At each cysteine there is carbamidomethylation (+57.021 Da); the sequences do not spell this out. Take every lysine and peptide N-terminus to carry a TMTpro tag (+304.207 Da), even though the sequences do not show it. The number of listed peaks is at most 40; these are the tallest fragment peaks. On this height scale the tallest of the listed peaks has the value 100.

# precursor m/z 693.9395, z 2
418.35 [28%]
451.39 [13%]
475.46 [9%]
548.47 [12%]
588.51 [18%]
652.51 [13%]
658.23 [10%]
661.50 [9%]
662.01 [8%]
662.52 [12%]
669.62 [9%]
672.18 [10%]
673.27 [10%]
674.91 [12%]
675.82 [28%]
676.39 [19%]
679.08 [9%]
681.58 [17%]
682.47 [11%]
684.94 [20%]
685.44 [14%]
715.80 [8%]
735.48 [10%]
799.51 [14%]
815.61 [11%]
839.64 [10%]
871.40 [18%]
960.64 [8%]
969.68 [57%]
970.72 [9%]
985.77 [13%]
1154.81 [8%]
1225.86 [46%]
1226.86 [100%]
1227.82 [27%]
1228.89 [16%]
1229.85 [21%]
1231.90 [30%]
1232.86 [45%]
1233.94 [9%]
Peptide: LGIVQGIVGAR
Est. probability: 99%
PTMs: only the fixed ones; Chemical formula: C56[13C]7H112N16[15N]2O16; Explained intensity: 25%; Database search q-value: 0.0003; From protein: Laminin subunit beta-2 (LAMB2, P55268); Position in protein: 1238-1248; Observed mass: 1385.864 Da; Order taken from the database: V4-Q5, G6-I7, V8-R11
Fragment ions:
418.35 [28%] [b1]
451.39 [13%] [?]
475.46 [9%] [b2]
548.47 [12%] [?]
588.51 [18%] [b3]
652.51 [13%] [?]
658.23 [10%] [?]
661.50 [9%] [?]
662.01 [8%] [?]
662.52 [12%] [?]
669.62 [9%] [b4-H2O]
672.18 [10%] [?]
673.27 [10%] [?]
674.91 [12%] [?]
675.82 [28%] [?]
676.39 [19%] [?]
679.08 [9%] [?]
681.58 [17%] [?]
682.47 [11%] [?]
684.94 [20%] [prec-H2O(2+)]
685.44 [14%] [?]
715.80 [8%] [?]
735.48 [10%] [?]
799.51 [14%] [y8]
815.61 [11%] [b5]
839.64 [10%] [?]
871.40 [18%] [?]
960.64 [8%] [?]
969.68 [57%] [y10]
970.72 [9%] [y10 M+1]
985.77 [13%] [b7]
1154.81 [8%] [?]
1225.86 [46%] [?]
1226.86 [100%] [?]
1227.82 [27%] [?]
1228.89 [16%] [?]
1229.85 [21%] [?]
1231.90 [30%] [?]
1232.86 [45%] [?]
1233.94 [9%] [?]

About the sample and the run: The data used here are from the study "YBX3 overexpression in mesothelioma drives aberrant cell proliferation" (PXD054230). The sample originates from Homo sapiens. Proteins were cut into peptides with trypsin. Instrument: Orbitrap Fusion Lumos, CID. Fragments were measured at unit resolution, so match them within 0.5 m/z.